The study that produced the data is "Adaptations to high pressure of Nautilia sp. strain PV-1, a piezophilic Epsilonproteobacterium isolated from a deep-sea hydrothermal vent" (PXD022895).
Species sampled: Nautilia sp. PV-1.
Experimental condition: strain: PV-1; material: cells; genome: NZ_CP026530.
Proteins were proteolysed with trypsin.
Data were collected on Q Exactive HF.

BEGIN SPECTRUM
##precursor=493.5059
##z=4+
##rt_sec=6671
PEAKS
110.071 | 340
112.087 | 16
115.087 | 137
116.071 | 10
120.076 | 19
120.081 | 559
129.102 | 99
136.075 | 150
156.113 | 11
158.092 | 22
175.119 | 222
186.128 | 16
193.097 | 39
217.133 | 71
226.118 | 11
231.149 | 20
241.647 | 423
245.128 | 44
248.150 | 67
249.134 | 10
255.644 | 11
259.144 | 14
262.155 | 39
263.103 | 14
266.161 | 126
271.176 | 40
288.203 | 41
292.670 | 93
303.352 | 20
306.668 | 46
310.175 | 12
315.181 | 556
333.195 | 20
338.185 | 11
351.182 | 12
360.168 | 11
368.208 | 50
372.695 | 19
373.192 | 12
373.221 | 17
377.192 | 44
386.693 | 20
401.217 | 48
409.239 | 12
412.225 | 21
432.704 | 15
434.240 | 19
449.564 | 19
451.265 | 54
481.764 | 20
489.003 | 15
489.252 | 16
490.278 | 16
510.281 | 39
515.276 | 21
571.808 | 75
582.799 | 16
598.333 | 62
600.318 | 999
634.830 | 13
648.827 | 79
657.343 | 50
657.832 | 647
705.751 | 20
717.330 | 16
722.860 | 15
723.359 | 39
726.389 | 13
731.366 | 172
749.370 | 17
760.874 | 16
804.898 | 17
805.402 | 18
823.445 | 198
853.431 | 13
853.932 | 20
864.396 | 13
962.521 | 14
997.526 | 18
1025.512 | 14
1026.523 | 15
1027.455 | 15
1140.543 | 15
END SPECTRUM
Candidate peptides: {"HKPFFN[Deamidated]GYRPQFYIR": "near certain, 99%"}
Theoretical neutral mass: 1969.9951 Da; Explained intensity: 67%; Bond coverage: 13 of 14; From protein: Elongation factor Tu (tuf, B9L7I8); Neutral mass: 1969.994 Da; Order not fixed by the main ion series: H1-K2
Fragment ions:
mz,ion
175.12,y1
288.20,y2
451.27,y3
598.33,y4
726.39,y5
823.45,y6
412.23,y6++
490.28,y7++
571.81,y8++
600.32,y9++
657.83,y10++
731.37,y11++
804.90,y12++
853.43,y13++
266.16,b2
510.28,b4
255.64,b4++
657.34,b5
386.69,b6++
760.87,b12++
158.09,y1-NH3
271.18,y2-NH3
434.24,y3-NH3
962.52,y7-NH3
481.76,y7-NH3++
722.86,y11-NH3++
248.15,b2-H2O
249.13,b2-NH3
489.00,precursor-H2O++++
489.25,precursor-NH3++++
217.13,PF-CO internal
226.12,PQ internal
245.13,PF internal
263.10,FN[Deamidated] internal
373.22,KPF internal
377.19,GYR internal
110.07,imm H
112.09,imm R-NH3
120.08,imm F
136.08,imm Y
805.40,y12++ M+1
853.93,y13++ M+1